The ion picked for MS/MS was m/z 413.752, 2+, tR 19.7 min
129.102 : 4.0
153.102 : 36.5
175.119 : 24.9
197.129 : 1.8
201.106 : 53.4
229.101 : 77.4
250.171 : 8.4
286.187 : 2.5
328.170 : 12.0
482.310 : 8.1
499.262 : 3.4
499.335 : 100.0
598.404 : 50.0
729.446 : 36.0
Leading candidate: PMVPVKR (confidence 0.98)
Mods: none
Intensity explained: 89%
Cleavages seen: 4 of 6
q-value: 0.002
Source protein: Cytotoxin 1 (P01467)
Peptide ends: one end was not made by the enzyme
Annotation: y1 = 175.119; int(VP) = 197.129; a2 = 201.106; b2 = 229.101; y4 2+ = 250.171; y2-NH3 = 286.187; b3 = 328.170; y4-NH3 = 482.310; y4 = 499.335; y5 = 598.404; y6 = 729.446

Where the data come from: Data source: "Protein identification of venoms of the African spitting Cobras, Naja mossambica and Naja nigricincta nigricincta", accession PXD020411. Species in the dataset: Naja mossambica and Naja nigricincta nigricincta. Recorded for this sample: material: venom; extract: unstained SDS-PAGE, in-gel trypsin digestion; method: DDA re-run with precursor exclusion list. The proteins were cleaved with trypsin.